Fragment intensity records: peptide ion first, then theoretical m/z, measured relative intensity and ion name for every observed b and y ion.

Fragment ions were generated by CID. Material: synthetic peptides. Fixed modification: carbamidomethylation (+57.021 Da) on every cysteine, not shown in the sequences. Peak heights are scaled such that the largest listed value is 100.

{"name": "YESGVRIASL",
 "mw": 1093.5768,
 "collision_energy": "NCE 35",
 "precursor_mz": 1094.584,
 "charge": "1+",
 "peakList": {"802.48": [100, "y8"], "692.34": [21, "b6"], "963.49": [13, "b9"], "876.46": [6, "b8"], "715.45": [4, "y7"], "805.42": [4, "b7"], "536.24": [2, "b5"], "559.36": [2, "y5"], "658.42": [2, "y6"], "931.52": [1, "y9"]}}

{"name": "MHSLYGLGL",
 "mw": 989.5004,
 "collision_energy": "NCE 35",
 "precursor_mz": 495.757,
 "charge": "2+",
 "peakList": {"802.39": [100, "b7"], "189.12": [45, "y2"], "859.47": [31, "y8"], "430.24": [23, "y8(2+)"], "632.29": [22, "b5"], "359.23": [16, "y4"], "522.29": [10, "y5"], "469.22": [8, "b4"], "689.31": [7, "b6"], "401.70": [6, "b7(2+)"], "302.21": [4, "y3"], "269.11": [2, "b2"], "722.41": [1, "y7"]}}

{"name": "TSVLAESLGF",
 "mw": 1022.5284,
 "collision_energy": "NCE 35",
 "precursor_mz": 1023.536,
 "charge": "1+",
 "peakList": {"858.46": [100, "b9"], "801.44": [92, "b8"], "601.32": [29, "b6"], "688.35": [25, "b7"], "623.30": [19, "y6"], "736.39": [12, "y7"], "552.27": [10, "y5"], "835.46": [10, "y8"], "472.28": [4, "b5"], "401.24": [2, "b4"]}}

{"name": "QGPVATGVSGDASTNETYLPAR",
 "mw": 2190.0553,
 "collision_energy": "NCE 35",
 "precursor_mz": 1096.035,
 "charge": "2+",
 "peakList": {"963.49": [100, "y8"], "1481.69": [92, "y14"], "1064.54": [58, "y9"], "1003.49": [51, "y20(2+)"], "1394.65": [47, "y13"], "1637.78": [47, "y16"], "1222.61": [44, "y11"], "1151.57": [41, "y10"], "343.21": [34, "y3"], "1032.01": [34, "y21(2+)"], "456.29": [33, "y4"], "1738.82": [32, "y17"], "720.40": [30, "y6"], "969.46": [30, "b11"], "1848.86": [22, "b19"], "619.36": [17, "y5"], "1337.63": [17, "y12"], "849.45": [16, "y7"], "710.38": [13, "b8"], "905.43": [13, "y18(2+)"], "1809.86": [13, "y18"], "1040.50": [12, "b12"], "869.92": [11, "y17(2+)"], "797.42": [10, "b9"], "854.44": [9, "b10"], "1580.76": [8, "y15"], "611.31": [7, "b7"], "611.81": [7, "y11(2+)"], "819.39": [6, "y16(2+)"], "1127.53": [6, "b13"], "1735.78": [6, "b18"], "790.88": [4, "y15(2+)"], "1342.62": [4, "b15"], "453.25": [3, "b5"], "1471.67": [3, "b16"], "382.21": [2, "b4"], "554.29": [2, "b6"], "669.32": [2, "y12(2+)"], "954.97": [2, "y19(2+)"], "1228.58": [2, "b14"], "1572.71": [1, "b17"]}}

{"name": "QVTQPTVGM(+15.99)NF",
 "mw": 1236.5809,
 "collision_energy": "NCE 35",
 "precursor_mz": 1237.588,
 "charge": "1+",
 "peakList": {"781.35": [100, "y7"], "754.41": [17, "b7"], "1010.46": [13, "y9"], "909.41": [7, "y8"], "1072.51": [7, "b10"], "958.47": [5, "b9"], "583.25": [4, "y5"], "684.30": [3, "y6"], "655.34": [2, "b6"], "427.16": [1, "y3"], "484.19": [1, "y4"]}}

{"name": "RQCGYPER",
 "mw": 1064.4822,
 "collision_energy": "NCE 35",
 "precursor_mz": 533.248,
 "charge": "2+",
 "peakList": {"891.38": [100, "b7"], "665.28": [78, "b5"], "175.12": [51, "y1"], "502.22": [51, "b4"], "909.39": [31, "y7"], "455.20": [29, "y7(2+)"], "621.30": [23, "y5"], "401.21": [20, "y3"], "781.33": [16, "y6"], "446.19": [15, "b7(2+)"], "445.20": [8, "b3"], "564.28": [6, "y4"], "285.17": [4, "b2"], "381.67": [2, "b6(2+)"], "282.64": [1, "y4(2+)"]}}

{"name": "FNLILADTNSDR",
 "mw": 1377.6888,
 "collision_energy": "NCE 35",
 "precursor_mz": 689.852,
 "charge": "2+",
 "peakList": {"891.42": [100, "y8"], "778.33": [73, "y7"], "707.30": [43, "y6"], "488.29": [34, "b4"], "1004.50": [34, "y9"], "375.20": [32, "b3"], "601.37": [29, "b5"], "672.41": [29, "b6"], "262.12": [18, "b2"], "592.27": [13, "y5"], "1117.58": [12, "y10"], "491.22": [7, "y4"], "559.30": [7, "y10(2+)"], "787.43": [7, "b7"], "888.48": [5, "b8"], "377.18": [4, "y3"], "1002.53": [3, "b9"], "1089.56": [3, "b10"], "1204.58": [2, "b11"]}}

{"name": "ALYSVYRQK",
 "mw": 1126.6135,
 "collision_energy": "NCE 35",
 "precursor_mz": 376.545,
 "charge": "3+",
 "peakList": {"472.25": [100, "y7(2+)"], "185.13": [9, "b2"], "390.72": [5, "y6(2+)"], "528.80": [5, "y8(2+)"]}}

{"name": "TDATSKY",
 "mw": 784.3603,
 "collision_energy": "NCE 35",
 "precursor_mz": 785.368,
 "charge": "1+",
 "peakList": {"569.29": [100, "y5"], "604.29": [38, "b6"], "476.20": [29, "b5"], "397.21": [26, "y3"], "310.18": [22, "y2"], "389.17": [20, "b4"], "498.26": [15, "y4"], "288.12": [11, "b3"], "684.32": [2, "y6"]}}

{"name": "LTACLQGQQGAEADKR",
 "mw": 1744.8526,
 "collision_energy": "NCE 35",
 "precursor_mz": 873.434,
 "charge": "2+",
 "peakList": {"1059.52": [100, "y10"], "303.21": [61, "y2"], "766.37": [58, "y14(2+)"], "746.38": [49, "y7"], "1187.58": [43, "y11"], "1443.65": [39, "b14"], "730.85": [32, "y13(2+)"], "816.89": [19, "y15(2+)"], "618.32": [17, "y5"], "1300.66": [17, "y12"], "489.28": [16, "y4"], "1002.50": [14, "y9"], "687.35": [12, "b6"], "1000.49": [12, "b9"], "1257.59": [10, "b12"], "689.36": [9, "y6"], "418.24": [8, "y3"], "650.83": [8, "y12(2+)"], "744.37": [8, "b7"], "446.21": [6, "b4"], "1128.55": [6, "b11"], "559.29": [5, "b5"], "786.38": [4, "b15(2+)"], "1328.63": [4, "b13"], "1460.69": [4, "y13"], "1571.75": [4, "b15"], "286.18": [3, "b3"], "501.75": [3, "y9(2+)"], "594.29": [3, "y11(2+)"], "1057.51": [3, "b10"], "530.26": [2, "y10(2+)"], "1531.73": [2, "y14"]}}

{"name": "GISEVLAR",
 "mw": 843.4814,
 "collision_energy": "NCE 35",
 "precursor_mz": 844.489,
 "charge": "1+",
 "peakList": {"458.31": [100, "y4"], "486.26": [21, "b5"], "670.38": [15, "b7"], "599.34": [12, "b6"], "359.24": [10, "y3"], "387.19": [7, "b4"], "674.38": [7, "y6"], "587.35": [6, "y5"], "246.16": [2, "y2"], "258.14": [1, "b3"]}}